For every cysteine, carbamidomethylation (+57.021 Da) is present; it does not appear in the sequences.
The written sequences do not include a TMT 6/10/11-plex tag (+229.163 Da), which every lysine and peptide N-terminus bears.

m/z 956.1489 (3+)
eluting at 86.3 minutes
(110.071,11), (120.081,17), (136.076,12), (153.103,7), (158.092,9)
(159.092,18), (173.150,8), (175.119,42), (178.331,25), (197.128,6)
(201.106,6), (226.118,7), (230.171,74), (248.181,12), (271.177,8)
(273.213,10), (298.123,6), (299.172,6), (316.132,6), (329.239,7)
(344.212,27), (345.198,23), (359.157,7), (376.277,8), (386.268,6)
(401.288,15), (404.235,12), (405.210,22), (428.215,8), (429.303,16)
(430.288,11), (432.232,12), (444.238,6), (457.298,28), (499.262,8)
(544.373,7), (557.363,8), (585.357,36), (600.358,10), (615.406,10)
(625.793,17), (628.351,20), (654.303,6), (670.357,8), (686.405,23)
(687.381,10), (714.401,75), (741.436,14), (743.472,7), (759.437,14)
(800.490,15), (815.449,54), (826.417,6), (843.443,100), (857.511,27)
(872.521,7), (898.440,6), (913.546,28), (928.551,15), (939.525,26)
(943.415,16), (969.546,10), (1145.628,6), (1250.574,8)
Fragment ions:
* 136.076 = immonium Y
* 158.092 = y1-17
* 159.092 = immonium W
* 175.119 = y1
* 230.171 = cleaved tag
* 271.177 = y2-17
* 386.268 = b1
* 401.288 = y3
* 625.793 = b8^2+
* 654.303 = b9^2+
* 670.357 = b3-17
* 687.381 = b3
* 759.437 = y7
* 872.521 = y8
* 898.440 = b5-17
* 1145.628 = y10
* 1250.574 = b8
Leading candidate: RWDNNYGDGVSPMSWIGSVDILR
Confidence: strong
Modified residues: only the fixed ones | Chemical formula: C124[13C]4H193N34[15N]O38S | Precursor mass error: +6.2 ppm | Intensity explained: 24% | Backbone bonds with an ion: 9 of 22 | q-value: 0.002 | Protein: Protein-glutamine gamma-glutamyltransferase 2 (TGM2, P21980) | Protein positions: 240-262 | Protein's organism: Homo sapiens | Measured neutral mass: 2865.425 Da | Order taken from the database: W2-D3, N4-D8, V10-M13, S14-W15, G17-D20

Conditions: In terms of species, the sample is from Homo sapiens. The study screens proteins in lower extremity arteries from patients with type 2 diabetes and from non-diabetic controls to find therapeutic targets for diabetic vascular complications. Three diabetic and three control artery samples, obtained at amputation, were labelled with a 6-plex TMT and measured together in repeated injections. The sample: material: lower extremity artery. Proteins were proteolysed with trypsin. Measured on TripleTOF 5600 (HCD).